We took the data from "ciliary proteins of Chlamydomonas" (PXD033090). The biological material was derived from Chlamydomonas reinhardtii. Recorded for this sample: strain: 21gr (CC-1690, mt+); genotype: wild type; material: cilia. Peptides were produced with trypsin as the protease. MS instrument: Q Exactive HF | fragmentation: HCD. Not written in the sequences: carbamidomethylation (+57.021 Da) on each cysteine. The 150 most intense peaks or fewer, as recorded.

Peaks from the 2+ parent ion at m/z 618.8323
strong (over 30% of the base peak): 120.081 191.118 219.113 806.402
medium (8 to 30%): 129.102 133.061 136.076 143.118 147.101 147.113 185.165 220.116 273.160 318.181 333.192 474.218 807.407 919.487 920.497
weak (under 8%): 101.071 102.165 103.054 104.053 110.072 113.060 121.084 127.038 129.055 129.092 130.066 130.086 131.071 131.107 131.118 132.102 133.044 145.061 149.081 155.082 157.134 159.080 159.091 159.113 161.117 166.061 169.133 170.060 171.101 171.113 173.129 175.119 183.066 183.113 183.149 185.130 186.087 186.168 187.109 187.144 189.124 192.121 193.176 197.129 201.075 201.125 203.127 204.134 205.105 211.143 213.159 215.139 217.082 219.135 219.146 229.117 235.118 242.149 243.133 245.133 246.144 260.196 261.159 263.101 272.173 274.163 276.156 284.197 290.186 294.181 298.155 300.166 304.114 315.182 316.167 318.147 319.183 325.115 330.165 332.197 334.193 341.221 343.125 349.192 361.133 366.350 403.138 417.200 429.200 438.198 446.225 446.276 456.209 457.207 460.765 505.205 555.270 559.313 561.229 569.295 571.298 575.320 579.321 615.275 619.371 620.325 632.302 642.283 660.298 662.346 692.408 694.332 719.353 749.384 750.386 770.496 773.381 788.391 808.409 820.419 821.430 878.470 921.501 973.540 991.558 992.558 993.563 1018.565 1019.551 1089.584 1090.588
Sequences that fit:
1. FAVLGSSELWK: highly likely, 90%
Modifications: none
Matched intensity: 66%
Cleavages seen: 10 of 10
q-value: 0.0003
Neutral mass: 1235.650 Da
Order not fixed by the main ion series: none
Peaks accounted for: imm. F (120.081), imm. F 13C (121.084), y1-H2O (129.102), y1-NH3 (130.086), int AV-CO (143.118), int GS (145.061), y1 (147.113), imm. W (159.091), int AV (171.113), int VL-CO (185.165), int VL-CO 13C (186.168), a2 (191.118), a2 13C (192.121), int VL (213.159), int EL-CO (215.139), int SE (217.082), b2 (219.113), b2 13C (220.116), int EL (243.133), int AVL (284.197), a3 (290.186), int SSE (304.114), y2-H2O (315.182), y2-NH3 (316.167), b3 (318.181), b3 13C (319.183), int SEL (330.165), y2 (333.192), y2 13C (334.193), int AVLG (341.221), int GSSE (361.133), int SSEL (417.200), y3 (446.276), b6 (575.320), b7 (662.346), y6 (749.384), y6 13C (750.386), b8-H2O (773.381), y7-H2O (788.391), y7 (806.402), y7 13C (807.407), y7 13C2 (808.409), y8 (919.487), y8 13C (920.497), y8 13C2 (921.501), y9 (1018.565), y10 (1089.584), y10 13C (1090.588)